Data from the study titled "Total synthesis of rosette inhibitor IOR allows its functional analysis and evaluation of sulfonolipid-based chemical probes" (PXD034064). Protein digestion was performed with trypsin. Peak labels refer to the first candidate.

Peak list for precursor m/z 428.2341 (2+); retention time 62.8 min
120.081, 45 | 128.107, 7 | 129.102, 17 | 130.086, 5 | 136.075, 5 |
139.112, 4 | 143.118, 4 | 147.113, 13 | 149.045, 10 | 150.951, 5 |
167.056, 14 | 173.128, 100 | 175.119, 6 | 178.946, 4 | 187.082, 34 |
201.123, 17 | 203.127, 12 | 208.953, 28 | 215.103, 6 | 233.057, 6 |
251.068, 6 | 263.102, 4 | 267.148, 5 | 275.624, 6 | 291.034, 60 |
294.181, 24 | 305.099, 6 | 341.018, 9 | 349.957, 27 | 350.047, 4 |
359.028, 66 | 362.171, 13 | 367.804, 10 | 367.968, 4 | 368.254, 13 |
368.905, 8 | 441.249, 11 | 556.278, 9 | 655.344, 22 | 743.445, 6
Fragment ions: 147.113 is y1 | 294.181 is y2 | 441.249 is y3 | 556.278 is y4 | 655.344 is y5 | 201.123 is b2 | 129.102 is y1-H2O | 130.086 is y1-NH3 | 173.128 is a2 | 362.171 is internal VDF | 120.081 is imm F
Proposed peptide: TVVDFFK (high, 99%)
Modifications: none
Error: -0.2 ppm
Intensity explained: 42%
Bonds covered: 5 of 6
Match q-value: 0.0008
Protein: Transketolase (PTSG_02446, F2U283)
Protein's organism: Salpingoeca rosetta
Measured neutral mass: 854.454 Da
Order not shown by the fragments: T1-V2